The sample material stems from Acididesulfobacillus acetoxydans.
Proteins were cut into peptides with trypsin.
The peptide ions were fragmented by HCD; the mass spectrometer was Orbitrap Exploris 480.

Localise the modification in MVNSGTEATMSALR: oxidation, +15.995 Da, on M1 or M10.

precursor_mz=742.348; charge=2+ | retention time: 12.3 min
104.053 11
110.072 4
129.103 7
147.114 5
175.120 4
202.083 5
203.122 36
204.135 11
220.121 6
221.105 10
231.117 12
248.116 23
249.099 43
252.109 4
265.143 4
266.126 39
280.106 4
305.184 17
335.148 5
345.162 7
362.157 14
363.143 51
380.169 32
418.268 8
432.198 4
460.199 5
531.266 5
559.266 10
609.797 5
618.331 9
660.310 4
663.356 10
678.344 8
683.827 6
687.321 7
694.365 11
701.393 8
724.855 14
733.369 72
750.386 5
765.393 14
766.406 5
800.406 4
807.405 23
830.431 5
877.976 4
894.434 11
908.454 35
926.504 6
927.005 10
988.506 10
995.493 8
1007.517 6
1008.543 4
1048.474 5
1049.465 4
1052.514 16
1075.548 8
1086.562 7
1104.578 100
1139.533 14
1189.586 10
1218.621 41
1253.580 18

For y(7) at 765.393, y(10) at 1052.514 and y(12) at 1253.580, M10 gives a match and placement on M1 gives none. The modified site is M10, giving MVNSGTEATM[Oxidation]SALR.

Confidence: secure
Fragment assignments: 104.053 (Imm-M) | 175.120 (y(1)) | 203.122 (a(2)) | 231.117 (b(2)) | 345.162 (b(3)) | 432.198 (b(4)) | 694.365 (y(6)) | 765.393 (y(7)) | 894.434 (y(8)) | 988.506 (y(10)-CH4SO) | 995.493 (y(9)) | 1052.514 (y(10)) | 1075.548 (y(11)-CH4SO) | 1139.533 (y(11)) | 1189.586 (y(12)-CH4SO) | 1253.580 (y(12))
Likely also present: QHNPVTGSGGMLTGK [z=2] - 147.114 (y(1)) | 204.135 (y(2)) | 266.126 (b(2)) | 305.184 (y(3)) | 380.169 (b(3)) | 418.268 (y(4)) | 663.356 (y(7)) | 750.386 (y(8)) | 807.405 (y(9)) | 908.454 (y(10)) | 1104.578 (y(12)) | 1218.621 (y(13))